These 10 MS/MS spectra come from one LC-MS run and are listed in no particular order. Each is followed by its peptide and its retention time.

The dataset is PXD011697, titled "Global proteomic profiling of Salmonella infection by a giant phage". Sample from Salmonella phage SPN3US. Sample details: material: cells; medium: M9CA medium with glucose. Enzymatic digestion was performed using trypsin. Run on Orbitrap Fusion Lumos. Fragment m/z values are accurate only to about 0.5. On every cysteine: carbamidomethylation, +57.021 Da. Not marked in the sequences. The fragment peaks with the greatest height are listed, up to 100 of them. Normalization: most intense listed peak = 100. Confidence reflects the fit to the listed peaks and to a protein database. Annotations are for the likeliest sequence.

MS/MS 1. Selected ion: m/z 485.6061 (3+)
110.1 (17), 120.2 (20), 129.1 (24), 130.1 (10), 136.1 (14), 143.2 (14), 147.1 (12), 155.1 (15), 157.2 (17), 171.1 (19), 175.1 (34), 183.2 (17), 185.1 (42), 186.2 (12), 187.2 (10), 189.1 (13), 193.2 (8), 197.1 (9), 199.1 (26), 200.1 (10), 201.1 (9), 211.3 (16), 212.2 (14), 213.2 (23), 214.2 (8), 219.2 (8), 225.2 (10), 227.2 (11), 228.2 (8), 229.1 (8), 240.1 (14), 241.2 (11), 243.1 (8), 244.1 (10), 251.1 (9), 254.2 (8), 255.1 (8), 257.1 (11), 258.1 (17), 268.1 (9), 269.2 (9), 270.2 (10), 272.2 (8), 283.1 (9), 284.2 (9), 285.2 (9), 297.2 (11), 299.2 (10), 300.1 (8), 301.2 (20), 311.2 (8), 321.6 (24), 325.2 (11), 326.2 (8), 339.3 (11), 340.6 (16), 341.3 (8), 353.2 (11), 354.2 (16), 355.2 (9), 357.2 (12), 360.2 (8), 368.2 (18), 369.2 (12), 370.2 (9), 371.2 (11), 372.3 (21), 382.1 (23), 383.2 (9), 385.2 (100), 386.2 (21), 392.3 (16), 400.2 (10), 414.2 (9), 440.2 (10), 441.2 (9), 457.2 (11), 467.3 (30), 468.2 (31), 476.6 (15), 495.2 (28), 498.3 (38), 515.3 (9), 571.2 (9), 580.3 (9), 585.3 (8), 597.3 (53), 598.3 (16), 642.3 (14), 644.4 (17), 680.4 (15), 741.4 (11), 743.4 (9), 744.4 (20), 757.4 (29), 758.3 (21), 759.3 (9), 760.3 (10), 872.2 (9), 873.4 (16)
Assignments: y1+ at 175.1; b2-H2O+ at 199.1; y2-H2O+ at 270.2; b4-H2O+ at 353.2; y3-NH3+ at 368.2; b4+ at 371.2; y3+ at 385.2; y3+ iso1 at 386.2; y4+ at 498.3; y5+ at 597.3; y6+ at 744.4
Top candidate: ESPGGLGIM[Oxidation]VIPLR, probability 0.98
Elution time: 73.4 minutes

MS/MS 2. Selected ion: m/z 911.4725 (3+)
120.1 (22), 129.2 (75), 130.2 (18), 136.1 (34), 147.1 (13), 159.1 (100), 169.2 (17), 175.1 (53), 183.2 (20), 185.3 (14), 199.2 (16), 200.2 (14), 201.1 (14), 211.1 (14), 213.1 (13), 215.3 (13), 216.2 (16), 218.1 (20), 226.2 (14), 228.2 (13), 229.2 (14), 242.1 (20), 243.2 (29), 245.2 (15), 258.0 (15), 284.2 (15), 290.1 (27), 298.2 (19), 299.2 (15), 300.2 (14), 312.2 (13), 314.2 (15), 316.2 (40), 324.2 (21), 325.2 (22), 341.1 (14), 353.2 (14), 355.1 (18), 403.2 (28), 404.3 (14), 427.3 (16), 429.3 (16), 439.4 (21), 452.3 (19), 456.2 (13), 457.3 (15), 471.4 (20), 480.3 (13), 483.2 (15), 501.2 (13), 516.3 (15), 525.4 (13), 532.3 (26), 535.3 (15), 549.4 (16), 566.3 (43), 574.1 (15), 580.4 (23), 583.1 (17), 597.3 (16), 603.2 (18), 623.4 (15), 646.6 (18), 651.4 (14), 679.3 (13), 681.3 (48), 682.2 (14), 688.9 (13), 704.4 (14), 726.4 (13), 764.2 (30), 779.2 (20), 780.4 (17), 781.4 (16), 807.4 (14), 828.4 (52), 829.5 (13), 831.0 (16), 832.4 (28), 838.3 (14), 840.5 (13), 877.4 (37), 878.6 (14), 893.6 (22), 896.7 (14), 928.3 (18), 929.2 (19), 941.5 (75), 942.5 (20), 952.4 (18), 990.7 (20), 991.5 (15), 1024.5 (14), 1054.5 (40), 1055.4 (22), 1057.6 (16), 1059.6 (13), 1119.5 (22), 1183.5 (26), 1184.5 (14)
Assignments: imm. Y at 136.1; imm. W at 159.1; y1+ at 175.1; b2+ at 242.1; y2+ at 290.1; y3+ at 403.2; b4+ at 452.3; y4+ at 566.3; y5+ at 681.3; y5+ iso1 at 682.2; y6+ at 828.4; y6+ iso1 at 829.5; b16++ at 896.7; y7+ at 941.5; y7+ iso1 at 942.5; y8+ at 1054.5; y8+ iso1 at 1055.4; y9+ at 1183.5; y9+ iso1 at 1184.5
Top candidate: LKPLLAANQVDEAWEILM[Oxidation]DYIDR, probability 0.99
Elution time: 126.5 minutes

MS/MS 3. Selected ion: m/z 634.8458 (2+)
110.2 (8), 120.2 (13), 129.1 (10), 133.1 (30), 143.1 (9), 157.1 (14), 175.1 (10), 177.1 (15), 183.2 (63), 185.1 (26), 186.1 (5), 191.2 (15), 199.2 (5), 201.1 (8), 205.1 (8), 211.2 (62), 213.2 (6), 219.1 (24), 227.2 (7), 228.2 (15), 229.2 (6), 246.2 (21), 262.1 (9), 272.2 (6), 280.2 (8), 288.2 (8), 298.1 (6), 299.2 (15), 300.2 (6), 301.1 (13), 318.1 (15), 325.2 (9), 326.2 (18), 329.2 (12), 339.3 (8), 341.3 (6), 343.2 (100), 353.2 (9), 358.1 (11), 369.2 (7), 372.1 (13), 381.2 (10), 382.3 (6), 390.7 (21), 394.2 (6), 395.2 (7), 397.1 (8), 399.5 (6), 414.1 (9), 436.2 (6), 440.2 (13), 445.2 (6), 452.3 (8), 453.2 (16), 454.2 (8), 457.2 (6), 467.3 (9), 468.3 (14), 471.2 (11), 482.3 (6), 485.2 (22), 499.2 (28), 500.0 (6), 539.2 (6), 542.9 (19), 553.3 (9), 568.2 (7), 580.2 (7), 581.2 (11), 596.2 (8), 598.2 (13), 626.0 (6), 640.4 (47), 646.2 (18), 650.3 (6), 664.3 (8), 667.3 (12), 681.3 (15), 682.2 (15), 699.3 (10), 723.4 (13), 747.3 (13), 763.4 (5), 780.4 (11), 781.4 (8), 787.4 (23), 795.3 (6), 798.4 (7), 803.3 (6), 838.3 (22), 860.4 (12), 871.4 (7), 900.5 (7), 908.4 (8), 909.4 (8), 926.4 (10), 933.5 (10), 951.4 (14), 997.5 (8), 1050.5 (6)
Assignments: y1+ at 133.1; a2+ at 157.1; b2+ at 185.1; y2-H2O+ at 228.2; y2+ at 246.2; a3+ at 272.2; b3+ at 300.2; y3-H2O+ at 325.2; y3-NH3+ at 326.2; y3+ at 343.2; b4+ at 414.1; y4-H2O+ at 453.2; a5+ at 457.2; b5-H2O+ at 467.3; b5-NH3+ at 468.3; y4+ at 471.2; b5+ at 485.2; b6+ at 598.2; prec-H2O++ at 626.0; b7-H2O+ at 681.3; b7+ at 699.3; b8-H2O+ at 780.4; b8+ at 798.4; b9-H2O+ at 908.4; b9+ at 926.4
Top candidate: LADNALTVQPLN, probability 0.99
Elution time: 62.2 minutes

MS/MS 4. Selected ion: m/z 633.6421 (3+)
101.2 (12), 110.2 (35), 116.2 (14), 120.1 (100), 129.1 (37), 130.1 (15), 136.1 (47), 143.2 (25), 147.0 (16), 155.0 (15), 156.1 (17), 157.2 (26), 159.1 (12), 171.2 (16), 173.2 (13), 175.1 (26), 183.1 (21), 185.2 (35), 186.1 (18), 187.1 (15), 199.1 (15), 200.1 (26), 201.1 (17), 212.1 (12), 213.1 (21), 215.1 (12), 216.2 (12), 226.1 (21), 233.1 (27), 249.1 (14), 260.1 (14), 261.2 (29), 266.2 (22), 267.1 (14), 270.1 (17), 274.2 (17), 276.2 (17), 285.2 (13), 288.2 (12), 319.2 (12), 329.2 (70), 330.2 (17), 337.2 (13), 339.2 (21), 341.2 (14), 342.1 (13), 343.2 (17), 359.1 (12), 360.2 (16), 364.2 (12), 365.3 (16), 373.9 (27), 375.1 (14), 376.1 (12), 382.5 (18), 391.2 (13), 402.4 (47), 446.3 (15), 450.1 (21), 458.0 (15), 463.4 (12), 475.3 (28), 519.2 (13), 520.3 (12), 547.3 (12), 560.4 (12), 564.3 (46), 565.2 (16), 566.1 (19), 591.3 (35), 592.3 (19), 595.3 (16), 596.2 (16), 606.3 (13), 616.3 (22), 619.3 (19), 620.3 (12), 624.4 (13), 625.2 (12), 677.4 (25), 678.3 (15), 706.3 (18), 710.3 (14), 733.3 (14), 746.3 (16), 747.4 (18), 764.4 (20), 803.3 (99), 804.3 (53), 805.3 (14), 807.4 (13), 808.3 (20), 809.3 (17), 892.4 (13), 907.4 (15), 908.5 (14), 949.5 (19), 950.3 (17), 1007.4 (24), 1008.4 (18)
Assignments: imm. H at 110.2; imm. F at 120.1; y1+ at 175.1; b2+ at 266.2; y3+ at 329.2; b3+ at 337.2; b6++ at 339.2; y7++ at 402.4; b9++ at 475.3; b5-NH3+ at 547.3; b5+ at 564.3; b5+ iso1 at 565.2; y5+ at 591.3; b6+ at 677.4; y6+ at 706.3; b7-NH3+ at 747.4; b7+ at 764.4; y7+ at 803.3; y7+ iso1 at 804.3; b8+ at 892.4; b9+ at 949.5; y9+ at 1007.4; y9+ iso1 at 1008.4
Top candidate: HQAINLSQGFPDFDGPR, probability 0.99
Elution time: 68.1 minutes

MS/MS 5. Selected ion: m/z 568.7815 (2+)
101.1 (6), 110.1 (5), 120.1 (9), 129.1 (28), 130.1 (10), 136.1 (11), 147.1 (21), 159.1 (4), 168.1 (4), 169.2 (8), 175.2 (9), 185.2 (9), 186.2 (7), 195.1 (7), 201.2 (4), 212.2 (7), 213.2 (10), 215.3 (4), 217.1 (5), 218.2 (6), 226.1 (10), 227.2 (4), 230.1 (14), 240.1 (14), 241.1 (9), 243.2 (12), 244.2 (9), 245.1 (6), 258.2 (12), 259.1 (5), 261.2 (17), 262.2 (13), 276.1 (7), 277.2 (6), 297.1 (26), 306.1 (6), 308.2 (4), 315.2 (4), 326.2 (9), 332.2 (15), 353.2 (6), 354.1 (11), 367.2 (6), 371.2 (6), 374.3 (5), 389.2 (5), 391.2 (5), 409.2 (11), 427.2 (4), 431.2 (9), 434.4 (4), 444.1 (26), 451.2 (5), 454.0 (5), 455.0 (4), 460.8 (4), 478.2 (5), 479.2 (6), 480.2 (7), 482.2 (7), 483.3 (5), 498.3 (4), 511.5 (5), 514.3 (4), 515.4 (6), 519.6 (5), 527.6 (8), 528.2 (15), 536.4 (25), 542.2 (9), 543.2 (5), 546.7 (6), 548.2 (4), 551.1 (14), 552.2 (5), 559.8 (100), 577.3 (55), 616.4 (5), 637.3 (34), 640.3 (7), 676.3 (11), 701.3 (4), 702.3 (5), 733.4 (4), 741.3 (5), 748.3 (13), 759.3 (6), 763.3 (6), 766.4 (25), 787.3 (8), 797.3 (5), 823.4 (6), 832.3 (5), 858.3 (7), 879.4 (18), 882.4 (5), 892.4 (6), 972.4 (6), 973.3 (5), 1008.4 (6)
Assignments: a1+ at 101.1; imm. F at 120.1; y1-H2O+ at 129.1; y1+ at 147.1; a2+ at 230.1; b2-H2O+ at 240.1; y2-H2O+ at 243.2; b2+ at 258.2; y2+ at 261.2; y3-NH3+ at 315.2; y3+ at 332.2; b3-H2O+ at 353.2; b3-NH3+ at 354.1; b3+ at 371.2; y4+ at 479.2; b4-H2O+ at 482.2; y5+ at 536.4; prec-H2O++ at 559.8; y6+ at 637.3; b6-H2O+ at 640.3; y7-H2O+ at 748.3; y7+ at 766.4; b7-H2O+ at 787.3; b8-H2O+ at 858.3; y8+ at 879.4; b9-H2O+ at 972.4; y9+ at 1008.4
Top candidate: QEIETGFANK, probability 0.99
Elution time: 43.2 minutes

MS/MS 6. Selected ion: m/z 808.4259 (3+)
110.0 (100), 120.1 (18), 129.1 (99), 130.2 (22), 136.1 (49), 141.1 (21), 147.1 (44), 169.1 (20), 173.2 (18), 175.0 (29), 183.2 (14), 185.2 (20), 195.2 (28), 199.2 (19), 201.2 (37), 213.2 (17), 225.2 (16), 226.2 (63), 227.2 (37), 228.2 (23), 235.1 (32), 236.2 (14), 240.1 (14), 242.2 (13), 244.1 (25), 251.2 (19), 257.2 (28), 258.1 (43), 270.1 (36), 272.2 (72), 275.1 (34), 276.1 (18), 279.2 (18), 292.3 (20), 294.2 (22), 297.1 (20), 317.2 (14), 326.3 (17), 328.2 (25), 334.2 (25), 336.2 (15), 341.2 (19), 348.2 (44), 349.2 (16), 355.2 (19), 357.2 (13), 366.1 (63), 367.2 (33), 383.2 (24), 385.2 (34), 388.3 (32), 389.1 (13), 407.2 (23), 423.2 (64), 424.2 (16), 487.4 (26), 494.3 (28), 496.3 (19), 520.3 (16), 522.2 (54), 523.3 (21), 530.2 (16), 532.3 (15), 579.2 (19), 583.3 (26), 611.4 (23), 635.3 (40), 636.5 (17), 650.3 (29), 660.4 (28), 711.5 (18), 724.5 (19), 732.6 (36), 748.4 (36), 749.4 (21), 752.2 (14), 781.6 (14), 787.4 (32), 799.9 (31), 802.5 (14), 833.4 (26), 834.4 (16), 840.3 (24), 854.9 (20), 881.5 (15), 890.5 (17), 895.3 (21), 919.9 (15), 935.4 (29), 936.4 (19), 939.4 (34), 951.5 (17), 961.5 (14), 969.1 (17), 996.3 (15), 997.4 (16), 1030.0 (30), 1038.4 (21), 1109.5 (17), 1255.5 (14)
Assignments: imm. H at 110.0; y1-H2O+ at 129.1; y1+ at 147.1; a2+ at 201.2; y4++ at 244.1; y2-NH3+ at 258.1; y2+ at 275.1; b3-H2O+ at 348.2; b3+ at 366.1; y3+ at 388.3; b4+ at 423.2; b4+ iso1 at 424.2; y4+ at 487.4; b5+ at 522.2; b5+ iso1 at 523.3; b6+ at 635.3; b6+ iso1 at 636.5; y12++ at 660.4; y13++ at 724.5; y20+++ at 732.6; b7+ at 748.4; b7+ iso1 at 749.4; b16++ at 854.9; y8+ at 890.5; y17++ at 951.5; b18++ at 969.1
Top candidate: DIHGVLLLDKPQGM[Oxidation]SSNDVLQK, probability 0.99
Elution time: 63.7 minutes

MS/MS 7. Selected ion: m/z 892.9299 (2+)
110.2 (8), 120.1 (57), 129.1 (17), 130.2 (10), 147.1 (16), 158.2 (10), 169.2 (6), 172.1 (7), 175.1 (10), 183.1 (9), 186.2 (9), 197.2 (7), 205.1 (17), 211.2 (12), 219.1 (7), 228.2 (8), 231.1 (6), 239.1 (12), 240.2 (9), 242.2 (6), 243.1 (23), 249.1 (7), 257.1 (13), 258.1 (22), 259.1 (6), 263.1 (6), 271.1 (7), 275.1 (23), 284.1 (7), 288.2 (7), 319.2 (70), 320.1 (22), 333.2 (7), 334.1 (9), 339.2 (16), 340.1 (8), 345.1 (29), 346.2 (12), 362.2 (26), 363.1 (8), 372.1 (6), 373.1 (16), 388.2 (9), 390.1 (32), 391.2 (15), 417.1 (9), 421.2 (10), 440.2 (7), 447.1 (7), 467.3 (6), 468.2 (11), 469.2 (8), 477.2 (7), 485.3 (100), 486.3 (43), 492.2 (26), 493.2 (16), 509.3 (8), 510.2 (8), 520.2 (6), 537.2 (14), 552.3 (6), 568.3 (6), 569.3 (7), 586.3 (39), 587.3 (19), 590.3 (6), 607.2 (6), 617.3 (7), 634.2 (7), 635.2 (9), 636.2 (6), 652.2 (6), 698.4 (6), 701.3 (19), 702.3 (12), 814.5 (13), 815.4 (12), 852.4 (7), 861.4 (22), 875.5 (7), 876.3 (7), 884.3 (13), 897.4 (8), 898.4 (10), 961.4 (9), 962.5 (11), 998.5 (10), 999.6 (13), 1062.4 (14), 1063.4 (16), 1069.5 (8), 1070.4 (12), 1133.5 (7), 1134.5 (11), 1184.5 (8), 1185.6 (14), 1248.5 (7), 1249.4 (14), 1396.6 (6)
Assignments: y1+ at 147.1; b2+ at 205.1; y2-H2O+ at 257.1; y2-NH3+ at 258.1; y2+ at 275.1; b3+ at 319.2; a4+ at 362.2; b4-H2O+ at 372.1; b4-NH3+ at 373.1; y3+ at 388.2; b4+ at 390.1; y4-H2O+ at 467.3; y4-NH3+ at 468.2; y4+ at 485.3; y4+ iso1 at 486.3; a5+ at 509.3; b5-NH3+ at 520.2; b5+ at 537.2; y5-H2O+ at 568.3; y5-NH3+ at 569.3; y5+ at 586.3; y5+ iso1 at 587.3; b6-H2O+ at 634.2; b6-NH3+ at 635.2; b6+ at 652.2; y12++ at 698.4; y6+ at 701.3; y7+ at 814.5; y8+ at 961.4; y9+ at 1062.4; y10+ at 1133.5; y11+ at 1248.5
Top candidate: FGNAFDATM[Oxidation]LDTPLQK, probability 0.99
Elution time: 68.9 minutes

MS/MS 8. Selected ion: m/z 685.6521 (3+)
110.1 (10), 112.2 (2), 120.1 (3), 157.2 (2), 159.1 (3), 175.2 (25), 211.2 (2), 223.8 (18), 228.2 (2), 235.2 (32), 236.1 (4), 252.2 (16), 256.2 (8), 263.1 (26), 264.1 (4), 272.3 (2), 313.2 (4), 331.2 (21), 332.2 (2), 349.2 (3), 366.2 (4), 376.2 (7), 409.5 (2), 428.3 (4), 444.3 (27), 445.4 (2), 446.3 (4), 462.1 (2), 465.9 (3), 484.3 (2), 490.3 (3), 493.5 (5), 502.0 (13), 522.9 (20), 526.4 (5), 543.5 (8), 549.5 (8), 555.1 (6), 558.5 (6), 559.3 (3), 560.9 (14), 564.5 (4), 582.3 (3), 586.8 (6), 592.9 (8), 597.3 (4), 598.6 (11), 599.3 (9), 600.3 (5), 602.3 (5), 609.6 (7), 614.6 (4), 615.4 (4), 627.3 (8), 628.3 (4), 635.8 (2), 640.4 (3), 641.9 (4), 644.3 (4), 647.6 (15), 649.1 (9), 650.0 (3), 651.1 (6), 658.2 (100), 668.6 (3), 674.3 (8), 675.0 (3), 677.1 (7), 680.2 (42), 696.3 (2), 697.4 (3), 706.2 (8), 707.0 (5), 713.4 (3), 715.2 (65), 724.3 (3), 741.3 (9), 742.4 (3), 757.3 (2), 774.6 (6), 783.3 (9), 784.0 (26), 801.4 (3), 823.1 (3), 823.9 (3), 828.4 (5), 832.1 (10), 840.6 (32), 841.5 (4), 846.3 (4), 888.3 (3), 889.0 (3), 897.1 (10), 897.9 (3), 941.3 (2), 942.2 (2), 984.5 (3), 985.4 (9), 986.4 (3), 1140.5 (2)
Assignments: imm. H at 110.1; imm. F at 120.1; imm. W at 159.1; y1+ at 175.2; y3++ at 223.8; a2+ at 235.2; b2+ at 263.1; b3+ at 376.2; y3-H2O+ at 428.3; y3+ at 446.3; b4+ at 490.3; y8++ at 502.0; y13+++ at 522.9; y14+++ at 560.9; y15+++ at 598.6; a5+ at 599.3; b5+ at 627.3; b5+ iso1 at 628.3; y16+++ at 647.6; y11++ at 658.2; y12++ at 715.2; b6+ at 741.3; b6+ iso1 at 742.4; y13++ at 783.3; y14++ at 840.6; y15++ at 897.1; y8-NH3+ at 985.4; y8-NH3+ iso1 at 986.4
Top candidate: DFLNHNPTNPSWADRDR, probability 0.99
Elution time: 54.8 minutes

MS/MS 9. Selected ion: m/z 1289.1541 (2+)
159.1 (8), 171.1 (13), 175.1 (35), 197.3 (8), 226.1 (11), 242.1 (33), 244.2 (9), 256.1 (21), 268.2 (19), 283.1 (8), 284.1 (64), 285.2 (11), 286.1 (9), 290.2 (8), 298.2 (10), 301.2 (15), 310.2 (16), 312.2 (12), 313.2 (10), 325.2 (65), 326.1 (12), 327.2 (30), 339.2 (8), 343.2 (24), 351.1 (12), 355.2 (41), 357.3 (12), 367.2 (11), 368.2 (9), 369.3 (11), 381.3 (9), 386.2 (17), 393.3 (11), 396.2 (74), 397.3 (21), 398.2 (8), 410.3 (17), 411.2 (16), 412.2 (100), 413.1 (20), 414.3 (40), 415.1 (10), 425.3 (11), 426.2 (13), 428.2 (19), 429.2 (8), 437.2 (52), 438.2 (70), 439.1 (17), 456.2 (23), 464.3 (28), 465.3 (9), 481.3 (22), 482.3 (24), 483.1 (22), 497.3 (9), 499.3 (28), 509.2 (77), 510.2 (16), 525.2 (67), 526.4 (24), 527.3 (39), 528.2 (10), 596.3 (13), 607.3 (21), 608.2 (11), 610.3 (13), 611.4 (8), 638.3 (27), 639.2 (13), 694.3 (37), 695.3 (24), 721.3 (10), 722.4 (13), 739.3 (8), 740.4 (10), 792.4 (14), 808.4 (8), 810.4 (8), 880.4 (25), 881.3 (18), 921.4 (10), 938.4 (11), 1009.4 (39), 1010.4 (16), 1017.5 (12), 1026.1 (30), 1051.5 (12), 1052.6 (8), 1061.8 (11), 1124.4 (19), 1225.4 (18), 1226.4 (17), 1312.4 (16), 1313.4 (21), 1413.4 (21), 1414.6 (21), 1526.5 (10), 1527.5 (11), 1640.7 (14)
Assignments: imm. W at 159.1; b2+ at 171.1; y1+ at 175.1; a3+ at 256.1; b3+ at 284.1; y2+ at 290.2; a4+ at 327.2; b4+ at 355.2; a5+ at 428.2; y3+ at 437.2; b5-H2O+ at 438.2; b5-H2O+ iso1 at 439.1; b5+ at 456.2; a6+ at 499.3; b6-H2O+ at 509.2; b6-H2O+ iso1 at 510.2; b6+ at 527.3; b6+ iso1 at 528.2; a7+ at 596.3; y5+ at 607.3; y6+ at 694.3; b8-H2O+ at 792.4; b8+ at 810.4; y7+ at 880.4; y7+ iso1 at 881.3; b9-NH3+ at 921.4; b9+ at 938.4; y8+ at 1009.4; y8+ iso1 at 1010.4; y17++ at 1026.1; b10+ at 1051.5; b10+ iso1 at 1052.6; y9+ at 1124.4; y10+ at 1225.4; y10+ iso1 at 1226.4; y12+ at 1413.4; y12+ iso1 at 1414.6; y13+ at 1526.5; y13+ iso1 at 1527.5
Top candidate: LGLATAPWQLLTSTDEWSGIFDR, probability 0.99
Elution time: 120.7 minutes

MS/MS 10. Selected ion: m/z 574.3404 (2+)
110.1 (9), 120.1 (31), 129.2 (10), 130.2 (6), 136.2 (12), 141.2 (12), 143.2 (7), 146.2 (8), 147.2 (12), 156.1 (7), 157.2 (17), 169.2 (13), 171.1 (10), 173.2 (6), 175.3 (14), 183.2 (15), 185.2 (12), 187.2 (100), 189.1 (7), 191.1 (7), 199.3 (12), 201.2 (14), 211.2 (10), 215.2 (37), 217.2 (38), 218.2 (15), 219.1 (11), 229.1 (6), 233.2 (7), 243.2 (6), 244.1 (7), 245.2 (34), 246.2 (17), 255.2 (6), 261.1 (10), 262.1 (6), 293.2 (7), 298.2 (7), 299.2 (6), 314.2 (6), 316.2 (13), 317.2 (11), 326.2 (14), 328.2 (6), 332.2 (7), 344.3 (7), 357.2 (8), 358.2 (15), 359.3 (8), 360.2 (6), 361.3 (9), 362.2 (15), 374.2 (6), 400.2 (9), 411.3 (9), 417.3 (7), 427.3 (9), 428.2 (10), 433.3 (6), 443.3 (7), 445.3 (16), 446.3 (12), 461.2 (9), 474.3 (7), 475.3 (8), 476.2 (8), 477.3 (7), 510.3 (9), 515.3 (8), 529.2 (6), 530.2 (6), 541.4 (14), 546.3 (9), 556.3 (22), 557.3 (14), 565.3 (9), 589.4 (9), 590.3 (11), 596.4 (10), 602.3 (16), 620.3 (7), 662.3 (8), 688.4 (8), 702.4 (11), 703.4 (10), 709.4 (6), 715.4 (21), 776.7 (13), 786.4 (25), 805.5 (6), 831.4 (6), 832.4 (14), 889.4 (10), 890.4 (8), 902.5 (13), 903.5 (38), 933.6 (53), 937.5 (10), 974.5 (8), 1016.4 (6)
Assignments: imm. F at 120.1; y1-H2O+ at 129.2; y1+ at 147.2; a2+ at 187.2; b2+ at 215.2; y2-NH3+ at 229.1; y2+ at 246.2; b3-H2O+ at 344.3; y6++ at 358.2; y3+ at 359.3; b3+ at 362.2; b4+ at 433.3; y4+ at 474.3; b5+ at 546.3; prec-H2O++ at 565.3; y5+ at 602.3; y6+ at 715.4; y7+ at 786.4; b8+ at 902.5; y8+ at 933.6
Top candidate: TLFAIQDIVK, probability 0.99
Elution time: 83.1 minutes